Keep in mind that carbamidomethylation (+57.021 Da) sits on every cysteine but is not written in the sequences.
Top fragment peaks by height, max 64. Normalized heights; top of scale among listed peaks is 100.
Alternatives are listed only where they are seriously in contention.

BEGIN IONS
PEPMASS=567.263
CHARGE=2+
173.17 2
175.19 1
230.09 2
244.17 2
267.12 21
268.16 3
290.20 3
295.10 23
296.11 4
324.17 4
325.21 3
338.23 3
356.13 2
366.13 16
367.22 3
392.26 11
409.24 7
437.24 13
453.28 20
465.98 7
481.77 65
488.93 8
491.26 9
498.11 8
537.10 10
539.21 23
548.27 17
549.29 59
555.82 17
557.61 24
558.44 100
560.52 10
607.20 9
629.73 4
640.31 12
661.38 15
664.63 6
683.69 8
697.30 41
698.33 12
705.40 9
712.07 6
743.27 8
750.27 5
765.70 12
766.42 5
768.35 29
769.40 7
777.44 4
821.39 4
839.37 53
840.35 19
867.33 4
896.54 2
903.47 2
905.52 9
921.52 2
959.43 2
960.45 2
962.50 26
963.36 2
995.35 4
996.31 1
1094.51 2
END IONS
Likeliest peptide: FFAAGTGFCR
Estimated probability: 0.99
Other candidates: none found
Mods: only the fixed ones
Explained intensity: 48%
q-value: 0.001
Neutral mass: 1132.511 Da
Peak assignments: 175.19 y1 | 267.12 a2 | 295.10 b2 | 338.23 a3 | 366.13 b3 | 367.22 b3 M+1 | 409.24 a4 | 437.24 b4 | 539.21 y4 | 558.44 p-18(2+) | 640.31 y5 | 697.30 y6 | 698.33 y6 M+1 | 750.27 y7-18 | 768.35 y7 | 769.40 y7 M+1 | 821.39 y8-18 | 839.37 y8 | 840.35 y8 M+1 | 959.43 b9 | 960.45 b9 M+1

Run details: The sample originates from Arabidopsis thaliana. Digestion: trypsin. The data come from LTQ Orbitrap Velos. Fragment masses are of low resolution, good to about 0.5 m/z.